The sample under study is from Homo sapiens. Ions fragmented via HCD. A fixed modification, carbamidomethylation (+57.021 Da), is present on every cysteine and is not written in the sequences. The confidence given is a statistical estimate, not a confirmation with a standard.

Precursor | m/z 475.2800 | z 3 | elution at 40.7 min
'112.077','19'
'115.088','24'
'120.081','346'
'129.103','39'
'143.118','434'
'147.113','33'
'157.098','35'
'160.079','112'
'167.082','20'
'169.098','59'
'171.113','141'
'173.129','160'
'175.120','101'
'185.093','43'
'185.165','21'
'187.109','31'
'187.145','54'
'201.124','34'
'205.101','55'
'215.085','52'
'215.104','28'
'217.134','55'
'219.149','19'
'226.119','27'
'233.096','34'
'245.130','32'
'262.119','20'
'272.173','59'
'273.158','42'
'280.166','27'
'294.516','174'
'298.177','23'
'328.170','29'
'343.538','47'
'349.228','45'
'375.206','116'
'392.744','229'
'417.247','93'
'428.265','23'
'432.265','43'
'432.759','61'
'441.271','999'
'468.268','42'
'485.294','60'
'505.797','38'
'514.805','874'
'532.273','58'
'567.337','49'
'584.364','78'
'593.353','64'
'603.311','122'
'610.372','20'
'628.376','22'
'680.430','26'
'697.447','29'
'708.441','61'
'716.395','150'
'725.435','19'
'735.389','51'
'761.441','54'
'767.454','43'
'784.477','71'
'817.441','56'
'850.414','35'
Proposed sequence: PQAVFPSIVGRPR (99%)
PTMs: none
Monoisotopic mass: 1422.8096 Da
Mass error: +6.0 ppm
Backbone bonds with an ion: 9 of 12
Protein's organism: Homo sapiens
Order not shown by the fragments: P1-Q2, A3-V4, G10-R11
Fragment annotation: 441.271 is y8++ | 514.805 is y9++ | 143.118 is int(AV-CO) | 120.081 is imm(F) | 392.744 is y7++ | 173.129 is int(SI-CO) | 171.113 is int(AV) | 175.120 is y1 | 584.364 is y5 | 784.477 is y7 | 432.759 is y8-NH3++ | 485.294 is y4 | 272.173 is y2 | 217.134 is int(FP-CO) | 567.337 is y5-NH3 | 349.228 is y6++ | 185.093 is int(PS) | 767.454 is y7-NH3 | 432.265 is y8-H2O++ | 468.268 is y4-NH3 | 129.103 is int(VG-CO) | 505.797 is y9-H2O++ | 157.098 is int(VG) | 201.124 is int(SI) | 245.130 is int(FP) | 697.447 is y6 | 280.166 is int(PSI-H2O) | 226.119 is b2 | 298.177 is int(PSI) | 167.082 is int(PS-H2O) | 610.372 is int(PSIVGR)